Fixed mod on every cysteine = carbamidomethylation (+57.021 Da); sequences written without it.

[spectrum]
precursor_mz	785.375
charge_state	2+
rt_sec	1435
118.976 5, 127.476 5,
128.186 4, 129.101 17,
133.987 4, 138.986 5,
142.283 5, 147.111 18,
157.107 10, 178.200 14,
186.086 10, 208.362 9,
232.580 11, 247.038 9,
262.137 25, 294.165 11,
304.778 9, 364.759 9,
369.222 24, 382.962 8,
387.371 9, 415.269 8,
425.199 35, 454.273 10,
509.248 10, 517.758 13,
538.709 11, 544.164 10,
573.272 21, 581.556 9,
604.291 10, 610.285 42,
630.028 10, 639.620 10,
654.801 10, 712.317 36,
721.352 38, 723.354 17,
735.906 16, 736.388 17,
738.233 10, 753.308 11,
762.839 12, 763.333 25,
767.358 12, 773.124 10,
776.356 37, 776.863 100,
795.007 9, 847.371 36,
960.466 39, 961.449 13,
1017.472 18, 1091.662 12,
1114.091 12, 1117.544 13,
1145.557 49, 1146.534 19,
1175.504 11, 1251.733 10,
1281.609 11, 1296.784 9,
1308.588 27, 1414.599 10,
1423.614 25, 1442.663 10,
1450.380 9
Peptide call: RHYFNEIGQYDK [confident, 99%]
Calculated monoisotopic mass: 1568.7372 Da
Backbone bonds with an ion: 8 of 11
Precursor neutral mass: 1568.735 Da
Residues whose order the peaks leave open: R1-H2, Y3-F4, N5-E6
Fragment matches: y1-H2O (129.101); y1 (147.111); GQ internal (186.086); y2 (262.137); b2 (294.165); y3 (425.199); b8(2+) (509.248); b9(2+) (573.272); b4 (604.291); y5 (610.285); b10(2+) (654.801); b11(2+) (712.317); y6 (723.354); p-H2O(2+) (776.356); p-NH3(2+) (776.863); b6 (847.371); b7 (960.466); b8 (1017.472); a9 (1117.544); b9 (1145.557); b10 (1308.588); b11 (1423.614)

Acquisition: Experimental condition: run type: standard. For these spectra the fragmentation method was HCD. No biological sample was used; the peptides were synthesised.